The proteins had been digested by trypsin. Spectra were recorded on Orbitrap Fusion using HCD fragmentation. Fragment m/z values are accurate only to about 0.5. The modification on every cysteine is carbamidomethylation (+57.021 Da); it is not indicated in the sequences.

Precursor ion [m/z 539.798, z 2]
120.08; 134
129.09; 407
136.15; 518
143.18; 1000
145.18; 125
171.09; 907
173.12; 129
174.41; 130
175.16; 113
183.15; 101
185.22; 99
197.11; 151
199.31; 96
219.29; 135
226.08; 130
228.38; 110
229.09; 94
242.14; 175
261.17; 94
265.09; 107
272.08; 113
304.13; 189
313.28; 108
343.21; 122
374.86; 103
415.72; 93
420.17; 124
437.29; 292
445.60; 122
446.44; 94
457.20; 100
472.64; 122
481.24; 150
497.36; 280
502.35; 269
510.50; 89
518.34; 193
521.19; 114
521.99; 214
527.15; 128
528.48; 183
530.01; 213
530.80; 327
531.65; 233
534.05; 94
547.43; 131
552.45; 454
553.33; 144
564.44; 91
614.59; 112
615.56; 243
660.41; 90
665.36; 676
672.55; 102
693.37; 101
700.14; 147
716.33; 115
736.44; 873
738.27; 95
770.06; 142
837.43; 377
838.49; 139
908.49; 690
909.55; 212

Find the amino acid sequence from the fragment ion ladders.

The precursor's neutral mass is 1077.581 Da, given m/z 539.798 and charge 2+.

y series, reading in from the C-terminus, initial value water plus a proton (19.018):
y1 175.16: +156.14 = R
y3 437.29: +262.13 = maybe D + F, or D + M(+15.99), or M + M, or V + Y; order not shown
y4 552.45: +115.16 = D
y5 665.36: +112.91 = L/I
y6 736.44: +71.08 = A
y7 837.43: +100.99 = T
y8 908.49: +71.06 = A
The gap from the last y ion to the whole peptide (MH+) is 170.10, which corresponds to maybe A + V, or G + L/I; order not shown

b series read N-terminus first; origin at a proton (1.007):
b2 171.09: +170.08 = maybe A + V, or G + L/I; order not shown
b3 242.14: +71.05 = A
b4 343.21: +101.07 = T

Result: [170.08]ATALD[262.13]R, incomplete where a mass is shown. L stands for leucine or isoleucine, which have the same mass.

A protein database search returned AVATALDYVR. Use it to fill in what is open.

170.08 Da is AV, whose residues add up to 170.106.
262.13 Da is YV, whose residues add up to 262.132.
Total: 1077.582 Da calculated, 1077.581 Da from the precursor.

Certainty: 0.99
Matched peaks:
- 175.16: y1
- 437.29: y3
- 552.45: y4
- 665.36: y5
- 736.44: y6
- 837.43: y7
- 908.49: y8
- 171.09: b2
- 242.14: b3
- 343.21: b4
- 143.18: a2
- 530.80: parent-H2O++
- 136.15: immonium Y
- 553.33: y4 isotope
- 838.49: y7 isotope
- 909.55: y8 isotope